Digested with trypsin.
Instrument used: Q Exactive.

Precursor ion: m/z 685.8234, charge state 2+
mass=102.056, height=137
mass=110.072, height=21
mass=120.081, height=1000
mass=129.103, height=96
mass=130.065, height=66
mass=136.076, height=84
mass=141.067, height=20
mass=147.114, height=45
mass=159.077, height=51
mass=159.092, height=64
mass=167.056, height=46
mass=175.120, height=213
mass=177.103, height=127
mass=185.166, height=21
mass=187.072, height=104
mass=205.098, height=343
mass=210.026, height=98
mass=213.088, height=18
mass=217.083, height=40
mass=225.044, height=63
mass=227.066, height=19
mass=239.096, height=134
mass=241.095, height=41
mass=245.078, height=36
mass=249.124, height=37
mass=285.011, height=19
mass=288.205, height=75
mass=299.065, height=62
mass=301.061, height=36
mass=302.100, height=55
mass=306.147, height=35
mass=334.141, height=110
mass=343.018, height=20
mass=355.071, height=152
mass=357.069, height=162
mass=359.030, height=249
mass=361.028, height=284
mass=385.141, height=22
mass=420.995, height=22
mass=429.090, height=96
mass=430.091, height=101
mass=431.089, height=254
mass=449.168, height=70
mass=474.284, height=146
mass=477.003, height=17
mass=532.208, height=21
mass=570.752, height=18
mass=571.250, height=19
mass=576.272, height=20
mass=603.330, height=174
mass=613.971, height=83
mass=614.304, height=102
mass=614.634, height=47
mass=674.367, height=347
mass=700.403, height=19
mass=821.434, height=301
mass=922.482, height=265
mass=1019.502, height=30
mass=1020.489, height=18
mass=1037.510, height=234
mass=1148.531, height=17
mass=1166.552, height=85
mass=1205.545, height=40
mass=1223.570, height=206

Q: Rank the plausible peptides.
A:
#1 FGEDTFAEWIR [0.99]

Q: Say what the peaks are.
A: 102.056 -> immonium E, 120.081 -> immonium F, 159.077 -> int GE-CO, 159.092 -> immonium W, 175.120 -> y1+, 177.103 -> a2+, 187.072 -> int GE, 205.098 -> b2+, 217.083 -> int DT, 227.066 -> int ED-H2O, 245.078 -> int ED, 249.124 -> int TF, 288.205 -> y2+, 302.100 -> int GED, 306.147 -> a3+, 334.141 -> b3+, 449.168 -> b4+, 474.284 -> y3+, 532.208 -> b5-H2O+, 603.330 -> y4+, 674.367 -> y5+, 821.434 -> y6+, 922.482 -> y7+, 1019.502 -> y8-H2O+, 1020.489 -> y8-NH3+, 1037.510 -> y8+, 1166.552 -> y9+, 1223.570 -> y10+

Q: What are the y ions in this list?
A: y1, y2, y3, y4, y5, y6, y7, y8, y9 and y10.

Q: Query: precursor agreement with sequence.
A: +1.4 ppm, based on a calculated m/z of 685.8224.

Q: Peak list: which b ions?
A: b2, b3 and b4.